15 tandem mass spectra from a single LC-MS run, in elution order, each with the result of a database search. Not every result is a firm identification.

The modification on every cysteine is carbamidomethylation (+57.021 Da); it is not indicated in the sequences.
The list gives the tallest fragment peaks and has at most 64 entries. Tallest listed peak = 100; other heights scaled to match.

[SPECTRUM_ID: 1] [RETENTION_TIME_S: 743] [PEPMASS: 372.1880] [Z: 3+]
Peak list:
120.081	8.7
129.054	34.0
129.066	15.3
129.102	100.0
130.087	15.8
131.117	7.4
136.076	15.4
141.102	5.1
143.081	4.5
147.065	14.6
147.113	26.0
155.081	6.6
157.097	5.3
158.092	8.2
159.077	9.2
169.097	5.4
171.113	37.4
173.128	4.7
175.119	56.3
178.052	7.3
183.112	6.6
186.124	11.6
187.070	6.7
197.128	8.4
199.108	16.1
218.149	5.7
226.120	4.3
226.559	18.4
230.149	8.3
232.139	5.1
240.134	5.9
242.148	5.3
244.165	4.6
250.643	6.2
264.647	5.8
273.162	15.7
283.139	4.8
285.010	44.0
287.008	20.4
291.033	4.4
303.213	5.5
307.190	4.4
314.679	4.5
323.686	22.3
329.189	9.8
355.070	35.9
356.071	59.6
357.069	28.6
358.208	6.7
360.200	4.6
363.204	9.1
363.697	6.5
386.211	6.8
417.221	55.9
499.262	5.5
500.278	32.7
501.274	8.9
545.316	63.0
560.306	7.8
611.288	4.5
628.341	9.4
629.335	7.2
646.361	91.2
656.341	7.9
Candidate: GADADGKPLDR
Match probability: 0.90
Explained intensity: 11%; Cleavages seen: 3 of 10; Observed mass: 1113.542 Da
Assigned peaks:
175.119,y1+
500.278,y4+
250.643,y4++
129.066,b2+
158.092,y1-NH3+

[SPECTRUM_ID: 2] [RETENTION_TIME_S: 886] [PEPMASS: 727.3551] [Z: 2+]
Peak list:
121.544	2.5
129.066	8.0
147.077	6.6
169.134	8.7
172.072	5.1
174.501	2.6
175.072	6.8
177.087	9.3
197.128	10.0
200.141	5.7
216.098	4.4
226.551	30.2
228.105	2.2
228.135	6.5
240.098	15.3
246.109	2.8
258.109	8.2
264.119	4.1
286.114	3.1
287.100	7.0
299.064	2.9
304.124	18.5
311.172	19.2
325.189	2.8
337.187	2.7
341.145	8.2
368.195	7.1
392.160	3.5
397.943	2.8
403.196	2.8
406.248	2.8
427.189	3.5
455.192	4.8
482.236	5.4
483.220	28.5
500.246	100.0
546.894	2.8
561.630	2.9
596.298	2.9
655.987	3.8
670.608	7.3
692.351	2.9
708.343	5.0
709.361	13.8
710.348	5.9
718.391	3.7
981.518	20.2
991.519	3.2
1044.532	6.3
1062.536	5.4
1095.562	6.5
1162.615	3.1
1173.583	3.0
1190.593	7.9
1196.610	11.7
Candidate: EQTNPRPPAAQSSA
Match probability: 0.90
Explained intensity: 27%; Cleavages seen: 6 of 13; Observed mass: 1452.696 Da
Assigned peaks:
177.087,y2+
264.119,y3+
981.518,y10+
1095.562,y11+
1196.610,y12+
258.109,b2+
1062.536,b10+
1190.593,b11+
246.109,y3-H2O+
710.348,y8-H2O+
240.098,b2-H2O+
341.145,b3-H2O+
455.192,b4-H2O+
708.343,b6-H2O+
1044.532,b10-H2O+
337.187,internal PPAA
368.195,internal PAAQ

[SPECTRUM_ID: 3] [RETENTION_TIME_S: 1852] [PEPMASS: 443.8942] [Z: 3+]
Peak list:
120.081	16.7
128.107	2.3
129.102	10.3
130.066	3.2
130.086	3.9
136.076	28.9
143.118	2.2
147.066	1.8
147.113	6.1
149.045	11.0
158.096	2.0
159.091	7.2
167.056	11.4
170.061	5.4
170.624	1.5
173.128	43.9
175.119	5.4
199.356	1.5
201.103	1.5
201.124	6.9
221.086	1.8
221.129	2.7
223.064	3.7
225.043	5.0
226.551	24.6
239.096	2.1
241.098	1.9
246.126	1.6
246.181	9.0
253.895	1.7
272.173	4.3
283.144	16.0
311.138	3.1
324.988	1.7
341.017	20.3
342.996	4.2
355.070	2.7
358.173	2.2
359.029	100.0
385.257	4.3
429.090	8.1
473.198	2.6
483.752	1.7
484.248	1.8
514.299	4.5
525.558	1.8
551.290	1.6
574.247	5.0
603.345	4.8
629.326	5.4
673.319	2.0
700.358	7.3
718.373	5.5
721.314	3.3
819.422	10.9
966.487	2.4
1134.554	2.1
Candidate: SLYFTDGGKDVK
Match probability: 0.99
Explained intensity: 35%; Cleavages seen: 7 of 11; Observed mass: 1328.661 Da
Assigned peaks:
147.113,y1+
246.181,y2+
603.345,y6+
718.373,y7+
819.422,y8+
966.487,y9+
483.752,y9++
201.124,b2+
129.102,y1-H2O+
130.086,y1-NH3+
700.358,y7-H2O+
173.128,a2+
358.173,internal DGGK
120.081,imm. F
136.076,imm. Y

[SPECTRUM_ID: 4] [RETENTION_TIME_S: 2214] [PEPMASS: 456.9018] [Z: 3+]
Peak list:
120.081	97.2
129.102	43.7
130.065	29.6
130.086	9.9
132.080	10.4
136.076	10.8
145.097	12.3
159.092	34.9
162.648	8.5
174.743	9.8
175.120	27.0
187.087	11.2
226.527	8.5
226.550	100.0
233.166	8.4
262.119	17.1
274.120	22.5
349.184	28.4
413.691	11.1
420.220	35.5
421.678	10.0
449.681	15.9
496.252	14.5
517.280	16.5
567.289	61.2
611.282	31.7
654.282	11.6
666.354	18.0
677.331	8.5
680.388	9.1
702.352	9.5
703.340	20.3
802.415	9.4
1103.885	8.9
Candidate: KTGETWVFASSR
Match probability: 0.90
Explained intensity: 42%; Cleavages seen: 5 of 11; Observed mass: 1367.684 Da
Assigned peaks:
175.120,y1+
349.184,y3+
420.220,y4+
567.289,y5+
666.354,y6+
703.340,b6+
802.415,b7+
120.081,imm. F
159.092,imm. W

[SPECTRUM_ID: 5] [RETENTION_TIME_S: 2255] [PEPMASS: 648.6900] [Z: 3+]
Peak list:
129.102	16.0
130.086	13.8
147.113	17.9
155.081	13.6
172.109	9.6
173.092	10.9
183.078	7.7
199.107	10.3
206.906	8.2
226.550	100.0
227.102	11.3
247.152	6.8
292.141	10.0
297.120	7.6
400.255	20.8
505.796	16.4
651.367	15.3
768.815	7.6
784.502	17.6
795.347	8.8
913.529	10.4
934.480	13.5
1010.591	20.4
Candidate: EANSKLPGHPELGLTPGVK
Match probability: 0.90
Explained intensity: 62%; Cleavages seen: 6 of 18; Observed mass: 1943.048 Da
Assigned peaks:
147.113,y1+
400.255,y4+
784.502,y8+
913.529,y9+
1010.591,y10+
505.796,y10++
651.367,y13++
934.480,b9+
129.102,y1-H2O+
130.086,y1-NH3+
183.078,b2-H2O+
297.120,b3-H2O+
173.092,a2+
155.081,internal PG
199.107,internal TP
227.102,internal PE
292.141,internal PGH

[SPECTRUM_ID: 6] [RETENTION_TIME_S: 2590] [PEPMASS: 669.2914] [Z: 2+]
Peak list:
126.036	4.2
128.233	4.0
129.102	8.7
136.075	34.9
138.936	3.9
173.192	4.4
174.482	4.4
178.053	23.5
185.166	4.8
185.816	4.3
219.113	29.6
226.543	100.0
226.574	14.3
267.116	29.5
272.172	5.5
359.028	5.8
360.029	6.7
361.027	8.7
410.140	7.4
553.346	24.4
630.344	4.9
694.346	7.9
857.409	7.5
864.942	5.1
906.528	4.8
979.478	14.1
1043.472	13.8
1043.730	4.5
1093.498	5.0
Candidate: YMDAYSAM(ox)ELK
Match probability: 0.90
Explained intensity: 32%; Cleavages seen: 4 of 10; Observed mass: 1336.568 Da
Assigned peaks:
694.346,y6+
857.409,y7+
1043.472,y9+
410.140,b3+
129.102,y1-H2O+
630.344,y6-CH4SO+
979.478,y9-CH4SO+
267.116,a2+
136.075,imm. Y

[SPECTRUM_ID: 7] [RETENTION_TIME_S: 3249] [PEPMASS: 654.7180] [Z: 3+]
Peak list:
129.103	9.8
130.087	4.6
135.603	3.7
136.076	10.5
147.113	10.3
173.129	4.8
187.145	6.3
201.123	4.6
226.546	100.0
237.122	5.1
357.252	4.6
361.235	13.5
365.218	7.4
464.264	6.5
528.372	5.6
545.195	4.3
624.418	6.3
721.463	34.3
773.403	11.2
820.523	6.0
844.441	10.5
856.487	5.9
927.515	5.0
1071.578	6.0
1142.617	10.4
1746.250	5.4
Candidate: KGTLVSVGNASGAVPPVAPLK
Match probability: 0.90
Explained intensity: 43%; Cleavages seen: 8 of 20; Observed mass: 1961.132 Da
Assigned peaks:
147.113,y1+
357.252,y3+
624.418,y6+
721.463,y7+
361.235,y7++
820.523,y8+
856.487,b9+
927.515,b10+
464.264,b10++
1071.578,b12+
1142.617,b13+
129.103,y1-H2O+
130.087,y1-NH3+
365.218,internal AVPP

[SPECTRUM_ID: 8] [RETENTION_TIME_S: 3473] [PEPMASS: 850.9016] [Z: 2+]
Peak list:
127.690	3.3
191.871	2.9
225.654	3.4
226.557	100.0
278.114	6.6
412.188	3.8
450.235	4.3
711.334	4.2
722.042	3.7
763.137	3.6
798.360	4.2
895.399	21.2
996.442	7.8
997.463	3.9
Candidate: LSNYNLTPCFTENK
Match probability: 0.60
Observed mass: 1699.789 Da
Assigned peaks:
798.360,y6+
895.399,y7+
996.442,y8+

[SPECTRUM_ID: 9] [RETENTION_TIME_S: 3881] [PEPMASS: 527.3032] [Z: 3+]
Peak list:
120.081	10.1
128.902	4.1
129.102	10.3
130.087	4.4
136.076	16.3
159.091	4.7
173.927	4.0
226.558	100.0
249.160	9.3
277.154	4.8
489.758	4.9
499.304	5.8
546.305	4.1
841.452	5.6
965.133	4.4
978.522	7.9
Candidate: LYLVIHNIDGPGLR
Match probability: 0.90
Explained intensity: 29%; Cleavages seen: 5 of 13; Observed mass: 1578.888 Da
Assigned peaks:
499.304,y5+
841.452,y8+
978.522,y9+
489.758,y9++
546.305,y10++
277.154,b2+
249.160,a2+
136.076,imm. Y

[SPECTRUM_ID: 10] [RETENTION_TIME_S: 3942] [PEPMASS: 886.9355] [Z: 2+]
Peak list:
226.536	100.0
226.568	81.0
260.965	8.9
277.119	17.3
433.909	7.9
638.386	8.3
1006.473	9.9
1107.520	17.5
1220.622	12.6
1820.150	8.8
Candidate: FEYLLTGQVQSNSMR
Match probability: 0.90
Explained intensity: 21%; Cleavages seen: 4 of 14; Observed mass: 1771.856 Da
Assigned peaks:
1006.473,y9+
1107.520,y10+
1220.622,y11+
277.119,b2+

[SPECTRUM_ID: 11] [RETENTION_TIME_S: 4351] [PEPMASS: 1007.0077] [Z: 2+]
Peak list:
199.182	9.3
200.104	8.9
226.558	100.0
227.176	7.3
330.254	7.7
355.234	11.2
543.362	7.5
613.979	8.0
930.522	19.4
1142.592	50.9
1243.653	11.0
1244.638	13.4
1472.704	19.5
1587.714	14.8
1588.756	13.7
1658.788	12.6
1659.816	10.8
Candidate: LLQADGGDTPDGGCLGVVLR
Match probability: 0.90
Explained intensity: 53%; Cleavages seen: 8 of 19; Observed mass: 2012.001 Da
Assigned peaks:
543.362,y5+
930.522,y9+
1142.592,y11+
1243.653,y12+
1472.704,y15+
1587.714,y16+
1658.788,y17+
227.176,b2+
355.234,b3+
199.182,a2+
200.104,internal QA

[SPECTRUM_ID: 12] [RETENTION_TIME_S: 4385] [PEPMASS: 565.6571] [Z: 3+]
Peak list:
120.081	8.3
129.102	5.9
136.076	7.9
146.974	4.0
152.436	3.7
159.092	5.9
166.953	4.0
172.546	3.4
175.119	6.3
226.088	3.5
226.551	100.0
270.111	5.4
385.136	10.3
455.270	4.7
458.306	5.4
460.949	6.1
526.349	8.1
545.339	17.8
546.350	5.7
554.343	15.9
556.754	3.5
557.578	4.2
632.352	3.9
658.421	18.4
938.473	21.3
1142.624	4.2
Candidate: RQGLVPGDDVLSVLAR
Match probability: 0.90
Explained intensity: 35%; Cleavages seen: 7 of 15; Observed mass: 1693.949 Da
Assigned peaks:
175.119,y1+
458.306,y4+
545.339,y5+
658.421,y6+
455.270,b4+
554.343,b5+
938.473,b9+
385.136,internal PGDD

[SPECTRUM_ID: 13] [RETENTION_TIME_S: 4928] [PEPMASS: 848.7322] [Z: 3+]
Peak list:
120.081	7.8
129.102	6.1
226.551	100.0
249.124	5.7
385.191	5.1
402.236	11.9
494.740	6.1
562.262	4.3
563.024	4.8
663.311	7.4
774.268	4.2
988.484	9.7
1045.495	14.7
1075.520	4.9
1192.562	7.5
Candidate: EFSDKTPWTIM(ox)FGPDLTCPGTK
Match probability: 0.90
Explained intensity: 36%; Cleavages seen: 6 of 21; Observed mass: 2543.175 Da
Assigned peaks:
402.236,y4+
562.262,y5+
663.311,y6+
494.740,y9++
1045.495,y10+
1192.562,y11+
129.102,y1-H2O+
249.124,a2+
120.081,imm. F

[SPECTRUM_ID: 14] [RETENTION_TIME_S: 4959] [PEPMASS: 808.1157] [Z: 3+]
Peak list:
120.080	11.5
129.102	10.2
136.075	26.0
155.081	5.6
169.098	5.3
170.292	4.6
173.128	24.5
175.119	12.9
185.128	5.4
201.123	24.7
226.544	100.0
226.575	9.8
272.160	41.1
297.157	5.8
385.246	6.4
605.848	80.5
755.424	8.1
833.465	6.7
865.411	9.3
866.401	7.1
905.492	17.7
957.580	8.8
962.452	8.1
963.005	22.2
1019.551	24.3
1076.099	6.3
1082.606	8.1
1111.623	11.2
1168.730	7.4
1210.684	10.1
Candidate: TVAIIDGSGVLADPAGLDRAELIR
Match probability: 0.90
Explained intensity: 58%; Cleavages seen: 9 of 23; Observed mass: 2421.325 Da
Assigned peaks:
175.119,y1+
1210.684,y11+
605.848,y11++
755.424,y14++
833.465,y16++
905.492,y18++
963.005,y19++
1019.551,y20++
1076.099,y21++
1111.623,y22++
201.123,b2+
272.160,b3+
385.246,b4+
173.128,a2+
169.098,internal PA
185.128,internal AI

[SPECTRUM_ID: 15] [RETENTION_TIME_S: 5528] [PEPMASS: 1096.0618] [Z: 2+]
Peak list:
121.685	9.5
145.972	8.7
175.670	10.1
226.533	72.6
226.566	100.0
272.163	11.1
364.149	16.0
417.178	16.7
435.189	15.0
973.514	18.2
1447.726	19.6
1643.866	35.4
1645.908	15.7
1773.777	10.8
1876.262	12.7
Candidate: FDTAIPVPVDYPTTDLEGLK
Match probability: 0.90
Explained intensity: 32%; Cleavages seen: 5 of 19; Observed mass: 2190.109 Da
Assigned peaks:
973.514,y9+
1447.726,y13+
1643.866,y15+
364.149,b3+
435.189,b4+
417.178,b4-H2O+

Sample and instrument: The origin of the sample is Fomitopsis pinicola. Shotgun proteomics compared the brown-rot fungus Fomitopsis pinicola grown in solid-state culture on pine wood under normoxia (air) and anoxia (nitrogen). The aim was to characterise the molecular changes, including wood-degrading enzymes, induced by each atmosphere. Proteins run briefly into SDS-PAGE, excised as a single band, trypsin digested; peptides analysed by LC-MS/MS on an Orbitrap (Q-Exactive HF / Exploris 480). Proteolytic enzyme: trypsin. The measurements were made on Orbitrap Exploris 480.